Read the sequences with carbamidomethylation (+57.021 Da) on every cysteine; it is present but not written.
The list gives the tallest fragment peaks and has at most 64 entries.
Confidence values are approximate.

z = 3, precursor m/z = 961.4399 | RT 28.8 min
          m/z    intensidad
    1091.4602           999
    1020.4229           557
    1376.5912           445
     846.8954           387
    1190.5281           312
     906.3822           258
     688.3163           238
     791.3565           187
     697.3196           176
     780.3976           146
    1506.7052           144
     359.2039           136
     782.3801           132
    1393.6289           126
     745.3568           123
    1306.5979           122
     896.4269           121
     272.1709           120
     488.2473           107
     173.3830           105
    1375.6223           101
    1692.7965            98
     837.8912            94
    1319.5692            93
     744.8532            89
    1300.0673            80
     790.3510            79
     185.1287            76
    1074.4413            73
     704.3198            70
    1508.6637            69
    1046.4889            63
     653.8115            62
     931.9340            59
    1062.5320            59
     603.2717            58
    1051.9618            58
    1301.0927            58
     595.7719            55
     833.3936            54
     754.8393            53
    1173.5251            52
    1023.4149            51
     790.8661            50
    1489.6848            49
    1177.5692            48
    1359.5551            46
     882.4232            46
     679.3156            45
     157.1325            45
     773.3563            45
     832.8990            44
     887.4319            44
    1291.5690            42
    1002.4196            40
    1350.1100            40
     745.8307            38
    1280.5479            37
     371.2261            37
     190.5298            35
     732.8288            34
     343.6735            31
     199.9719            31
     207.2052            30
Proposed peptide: ALVSGGSHAPGGADESLGEVANDSTDESPR
Certainty: confident
Mods: none | Monoisotopic mass: 2881.2962 Da | Intensity explained: 87% | Protein: Cytochrome bc1 complex cytochrome b subunit (qcrB, A0A0D8FWC6) | Protein's organism: Ferrimicrobium acidiphilum | Residues the ladder does not order: A1-L2, G5-A9, P10-A13, P29-R30
Fragment matches: 157.13 -> a2, 185.13 -> b2, 272.17 -> y2, 359.20 -> y3, 371.23 -> b4, 488.25 -> y4, 595.77 -> y11^2, 603.27 -> y5, 653.81 -> b15^2, 688.32 -> b16-18^2, 697.32 -> b16^2, 704.32 -> y6, 744.85 -> b17-18^2, 745.36 -> b17-18^2 iso1, 773.36 -> y7-18, 780.40 -> b9, 782.38 -> b18^2, 791.36 -> y7, 837.89 -> b19-18^2, 846.90 -> b19^2, 887.43 -> b20-18^2, 896.43 -> b20^2, 906.38 -> y8, 931.93 -> b21^2, 1002.42 -> y9-18, 1020.42 -> y9, 1046.49 -> b23^2, 1051.96 -> y21^2, 1062.53 -> b13, 1074.44 -> y10-17, 1091.46 -> y10, 1177.57 -> b14, 1190.53 -> y11, 1291.57 -> y27-17^2, 1300.07 -> y27^2, 1306.60 -> b15, 1319.57 -> y12, 1359.56 -> y13-17, 1375.62 -> b16-18, 1376.59 -> y13, 1393.63 -> b16, 1489.68 -> y14, 1506.71 -> b17, 1692.80 -> b19

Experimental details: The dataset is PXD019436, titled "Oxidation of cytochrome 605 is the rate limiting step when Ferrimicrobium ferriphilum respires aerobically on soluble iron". The sample originates from Ferrimicrobium acidiphilum DSM 19497. Conditions of this sample: strain: DSM 19497; material: cells. Proteolysis: trypsin. Note that the data were acquired on Orbitrap Fusion with HCD fragmentation.